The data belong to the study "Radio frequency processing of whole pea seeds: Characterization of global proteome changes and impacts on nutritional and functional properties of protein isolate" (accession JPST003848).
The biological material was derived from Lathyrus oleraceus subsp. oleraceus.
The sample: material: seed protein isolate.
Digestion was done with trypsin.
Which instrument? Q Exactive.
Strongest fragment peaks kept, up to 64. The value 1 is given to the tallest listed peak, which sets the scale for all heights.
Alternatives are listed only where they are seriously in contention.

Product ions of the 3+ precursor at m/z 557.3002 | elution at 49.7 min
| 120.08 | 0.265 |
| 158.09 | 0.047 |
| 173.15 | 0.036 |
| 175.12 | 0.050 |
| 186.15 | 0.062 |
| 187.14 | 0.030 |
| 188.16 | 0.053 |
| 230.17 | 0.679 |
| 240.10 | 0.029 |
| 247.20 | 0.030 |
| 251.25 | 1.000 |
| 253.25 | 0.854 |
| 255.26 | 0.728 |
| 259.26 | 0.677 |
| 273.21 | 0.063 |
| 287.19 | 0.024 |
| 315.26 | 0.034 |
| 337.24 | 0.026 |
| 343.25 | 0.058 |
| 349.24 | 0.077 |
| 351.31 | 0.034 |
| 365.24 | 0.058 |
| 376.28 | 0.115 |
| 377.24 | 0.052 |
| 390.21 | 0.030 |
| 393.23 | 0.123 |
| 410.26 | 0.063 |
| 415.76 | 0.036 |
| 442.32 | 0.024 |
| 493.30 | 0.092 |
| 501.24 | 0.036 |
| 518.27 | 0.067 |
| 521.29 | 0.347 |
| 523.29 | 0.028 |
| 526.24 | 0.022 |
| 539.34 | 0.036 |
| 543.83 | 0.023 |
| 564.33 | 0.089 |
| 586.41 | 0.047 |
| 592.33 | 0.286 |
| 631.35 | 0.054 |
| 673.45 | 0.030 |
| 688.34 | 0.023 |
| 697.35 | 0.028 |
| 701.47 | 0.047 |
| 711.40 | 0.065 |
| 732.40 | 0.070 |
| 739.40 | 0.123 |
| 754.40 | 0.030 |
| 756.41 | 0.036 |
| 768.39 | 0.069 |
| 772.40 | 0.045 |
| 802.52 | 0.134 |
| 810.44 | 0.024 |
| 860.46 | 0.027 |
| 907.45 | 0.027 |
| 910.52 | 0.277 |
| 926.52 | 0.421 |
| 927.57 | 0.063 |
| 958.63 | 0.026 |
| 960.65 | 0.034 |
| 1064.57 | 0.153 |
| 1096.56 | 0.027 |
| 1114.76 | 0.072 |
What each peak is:
imm. F: 120.08
y1-NH3: 158.09
y1: 175.12
cleaved tag: 230.17
a1: 365.24
y3: 390.21
b1: 393.23
a2: 493.30
y4-NH3: 501.24
y4: 518.27
b2: 521.29
a3: 564.33
b3: 592.33
y5: 631.35
a4: 711.40
y6: 732.40
b4: 739.40
b5: 810.44
y7: 860.46
Peptide: (tmt)-YQAFAQTLQQSR, 0.99
PTMs: a TMT 6/10/11-plex tag on the N-terminus
Formula: C71[13C]4H117N20[15N]O22
Calculated monoisotopic mass: 1668.8787 Da
Measured neutral mass: 1668.879 Da
Order not fixed by the main ion series: Q10-S11